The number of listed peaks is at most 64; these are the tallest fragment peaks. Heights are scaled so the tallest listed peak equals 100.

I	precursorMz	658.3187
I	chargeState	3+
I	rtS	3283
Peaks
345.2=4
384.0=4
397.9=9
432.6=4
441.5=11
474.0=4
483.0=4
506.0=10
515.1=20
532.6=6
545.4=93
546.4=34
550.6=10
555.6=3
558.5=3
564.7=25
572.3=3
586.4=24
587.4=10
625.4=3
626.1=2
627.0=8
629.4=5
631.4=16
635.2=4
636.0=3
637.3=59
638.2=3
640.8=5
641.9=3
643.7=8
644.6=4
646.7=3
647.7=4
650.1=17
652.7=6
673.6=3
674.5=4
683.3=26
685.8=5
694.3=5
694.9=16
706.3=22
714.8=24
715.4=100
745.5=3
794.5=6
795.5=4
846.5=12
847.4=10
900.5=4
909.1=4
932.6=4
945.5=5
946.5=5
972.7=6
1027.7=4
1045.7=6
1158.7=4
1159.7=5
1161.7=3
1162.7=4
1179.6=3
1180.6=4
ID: [TMT6plex]-LGGEAHSM[Oxidation]VWDPSGER
Conf.: 90%
Competing matches: none in contention
Modified residues: a TMT 6/10/11-plex tag on the N-terminus and oxidation on M8
Chemical formula: C81[13C]4H130N23[15N]O28S
Share of listed intensity explained: 42%
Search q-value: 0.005
Source protein: Aladin (AAAS, Q9NRG9)
Stretches of unproven order: L1-E4, A5-H6, W10-D11, P12-R16
Matched peaks: 397.9 (b6^2); 441.5 (b7^2); 506.0 (b8-H2O^2); 515.1 (b8^2); 545.4 (y5); 546.4 (y5 13C); 564.7 (b9^2); 586.4 (b4); 587.4 (b4 13C); 650.1 (y11-H2O^2); 694.3 (y12^2); 714.8 (b11^2); 794.5 (b6); 846.5 (y7); 945.5 (y8); 1179.6 (y10)

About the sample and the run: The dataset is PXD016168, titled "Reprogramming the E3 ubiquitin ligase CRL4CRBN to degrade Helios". The analysed material came from Homo sapiens. Conditions of this sample: run type: fraction series; strain: Jurkat; material: cells; health: T-cell acute lymphoblastic leukemia cell line; time: 4 hours; tmt channels: vehicle (DMSO) x3, ALV1 1 µM, ALV2 1 µM; fraction: 14. Protein cleavage by trypsin. Run on Orbitrap Fusion Lumos, fragmented with CID. Fragment m/z values are accurate only to about 0.5.